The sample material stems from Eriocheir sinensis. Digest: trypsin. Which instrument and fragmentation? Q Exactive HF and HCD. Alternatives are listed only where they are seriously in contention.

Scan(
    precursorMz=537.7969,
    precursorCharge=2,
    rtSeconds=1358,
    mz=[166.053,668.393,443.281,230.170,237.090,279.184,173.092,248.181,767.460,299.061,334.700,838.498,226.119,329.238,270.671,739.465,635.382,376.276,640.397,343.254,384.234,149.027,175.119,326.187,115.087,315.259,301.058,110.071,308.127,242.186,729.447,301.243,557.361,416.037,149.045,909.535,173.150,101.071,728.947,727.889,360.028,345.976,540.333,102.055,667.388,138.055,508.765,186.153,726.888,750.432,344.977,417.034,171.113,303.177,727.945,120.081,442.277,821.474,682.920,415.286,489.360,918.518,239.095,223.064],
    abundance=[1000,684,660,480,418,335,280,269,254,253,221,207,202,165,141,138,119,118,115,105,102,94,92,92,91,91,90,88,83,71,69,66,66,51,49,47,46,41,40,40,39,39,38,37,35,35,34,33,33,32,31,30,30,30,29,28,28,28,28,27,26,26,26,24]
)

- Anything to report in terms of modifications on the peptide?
  Yes, the peptide bears a TMT 6/10/11-plex tag on the N-terminus and oxidation on M8.

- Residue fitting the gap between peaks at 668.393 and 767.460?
  Taking the difference yields 99.067, in agreement with valine (V), residue mass 99.068.

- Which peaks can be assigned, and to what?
  166.05 → y(1) +M[Oxidation]
237.09 → y(2) +A
308.13 → y(3) +A
329.24 → b(1) +[TMT6plex]-V
443.28 → b(2) +N
540.33 → b(3) +P
668.39 → b(4) +Q
767.46 → b(5) +V
838.50 → b(6) +A
909.54 → b(7) +A
102.06 → y(1)-CH4SO
173.09 → y(2)-CH4SO
750.43 → b(5)-NH3
821.47 → b(6)-NH3
301.24 → a(1)
415.29 → a(2)
640.40 → a(4)
739.47 → a(5)
171.11 → int VA
226.12 → int PQ
101.07 → imm(Q)
230.17 → intact tag

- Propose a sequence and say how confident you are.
  * [TMT6plex]-VNPQVAAM[Oxidation], probability 90%

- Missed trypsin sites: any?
  No missed cleavages.